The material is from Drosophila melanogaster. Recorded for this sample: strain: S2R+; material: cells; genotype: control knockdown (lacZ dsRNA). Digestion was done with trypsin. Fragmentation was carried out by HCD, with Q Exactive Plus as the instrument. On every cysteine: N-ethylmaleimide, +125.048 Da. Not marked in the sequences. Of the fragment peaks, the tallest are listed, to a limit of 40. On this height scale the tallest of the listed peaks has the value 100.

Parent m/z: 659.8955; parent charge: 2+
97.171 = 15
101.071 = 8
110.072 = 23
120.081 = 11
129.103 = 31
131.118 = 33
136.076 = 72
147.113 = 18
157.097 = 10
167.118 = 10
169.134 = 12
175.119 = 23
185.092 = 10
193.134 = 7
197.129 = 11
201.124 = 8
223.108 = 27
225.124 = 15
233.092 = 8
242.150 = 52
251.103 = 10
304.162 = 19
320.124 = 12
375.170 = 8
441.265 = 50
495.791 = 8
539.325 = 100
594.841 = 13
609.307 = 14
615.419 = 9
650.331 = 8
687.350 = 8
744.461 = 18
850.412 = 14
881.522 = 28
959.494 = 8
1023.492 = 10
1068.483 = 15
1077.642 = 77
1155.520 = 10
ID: LQPVHQ[+0.9840]ILTLR
Estimated confidence: confident, 99%
PTMs: deamidation on Q6
Calculated mass: 1317.7769 Da
Error: -0.3 ppm
Matched intensity: 53%
Observed mass: 1317.776 Da
Order not shown by the fragments: L1-Q2, P3-V4, I7-L10
Peak identities:
175.119	y1
615.419	y5
744.461	y6
881.522	y7
441.265	y7++
1077.642	y9
539.325	y9++
242.150	b2
594.841	y10-NH3++
225.124	b2-NH3
687.350	b6-NH3
169.134	PV-CO internal
197.129	PV internal
101.071	immonium Q
110.072	immonium H